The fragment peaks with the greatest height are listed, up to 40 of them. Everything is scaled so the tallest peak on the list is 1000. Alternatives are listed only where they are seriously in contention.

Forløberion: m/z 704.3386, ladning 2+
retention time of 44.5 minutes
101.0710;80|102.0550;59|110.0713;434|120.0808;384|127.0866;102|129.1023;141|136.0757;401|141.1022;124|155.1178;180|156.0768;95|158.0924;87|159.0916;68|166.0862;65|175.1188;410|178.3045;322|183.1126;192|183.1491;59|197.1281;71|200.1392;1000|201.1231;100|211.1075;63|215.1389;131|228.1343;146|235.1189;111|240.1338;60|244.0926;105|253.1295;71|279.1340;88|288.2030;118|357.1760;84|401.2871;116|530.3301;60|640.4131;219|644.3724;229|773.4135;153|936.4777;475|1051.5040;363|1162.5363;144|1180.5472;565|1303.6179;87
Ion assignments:
102.06 immonium E
136.08 immonium Y
158.09 y1-NH3
175.12 y1
200.14 a2
211.11 b2-NH3
228.13 b2
244.09 internal EN
288.20 y2
357.18 b3
401.29 y3
530.33 y4
644.37 y5
773.41 y6
936.48 y7
1051.50 y8
1162.54 y9-H2O
1180.55 y9
Candidate sequences:
1. NIEDYENELLR (prob. 99%)
Modified residues: none
Molecular formula: C60H94N16O23
Monoisotopic mass: 1406.6678 Da
Precursor mass error: -3.6 ppm
Share of listed intensity explained: 59%
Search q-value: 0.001
Protein: cAMP-dependent protein kinase type II regulatory subunit (O3P69_009144, A0AAW0T980)
Observed mass: 1406.663 Da
Order taken from the database: N1-I2

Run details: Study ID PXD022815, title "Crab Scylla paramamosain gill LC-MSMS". The sample material stems from Scylla paramamosain. The proteins were cleaved with trypsin. Instrument = Orbitrap Fusion Lumos; fragmentation = HCD.